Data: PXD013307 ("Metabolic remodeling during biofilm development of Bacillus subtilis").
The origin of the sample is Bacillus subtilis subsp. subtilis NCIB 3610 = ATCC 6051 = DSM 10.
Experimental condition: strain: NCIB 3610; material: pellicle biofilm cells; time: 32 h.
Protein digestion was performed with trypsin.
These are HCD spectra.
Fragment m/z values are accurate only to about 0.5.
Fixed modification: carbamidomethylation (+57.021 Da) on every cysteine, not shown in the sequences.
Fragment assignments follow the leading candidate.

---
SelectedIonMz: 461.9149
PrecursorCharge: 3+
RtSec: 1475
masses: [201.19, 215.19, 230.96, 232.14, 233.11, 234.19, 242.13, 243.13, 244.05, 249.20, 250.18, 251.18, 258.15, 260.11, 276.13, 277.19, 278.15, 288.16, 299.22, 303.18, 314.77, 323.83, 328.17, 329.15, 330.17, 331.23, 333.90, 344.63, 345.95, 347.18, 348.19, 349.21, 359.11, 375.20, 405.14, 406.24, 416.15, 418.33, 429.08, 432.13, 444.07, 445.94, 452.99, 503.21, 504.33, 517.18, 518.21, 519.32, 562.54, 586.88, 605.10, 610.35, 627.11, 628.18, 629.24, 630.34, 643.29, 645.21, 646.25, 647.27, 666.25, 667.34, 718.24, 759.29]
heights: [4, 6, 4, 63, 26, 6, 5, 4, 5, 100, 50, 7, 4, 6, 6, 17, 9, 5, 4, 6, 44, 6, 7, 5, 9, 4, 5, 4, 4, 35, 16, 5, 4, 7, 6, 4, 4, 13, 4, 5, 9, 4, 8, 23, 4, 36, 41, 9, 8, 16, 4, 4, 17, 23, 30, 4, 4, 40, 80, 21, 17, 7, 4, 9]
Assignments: a(2) = 232.14, b(2) = 260.11, y(3) = 416.15, y(10)(3+) = 418.33, y(4) = 503.21, y(4) isotope = 504.33, y(10)(2+) = 627.11, y(5) = 666.25, y(5) isotope = 667.34, b(6) = 718.24
Top hit: MKESELYSLRK
ID confidence: probable, 95%
Mods: none
Intensity explained: 17%
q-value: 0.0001
Protein: Carbamoyl phosphate synthase pyrimidine-specific large chain (pyrAB, P25994)
Residues: 501-511
Organism: Bacillus subtilis
Precursor neutral mass: 1382.723 Da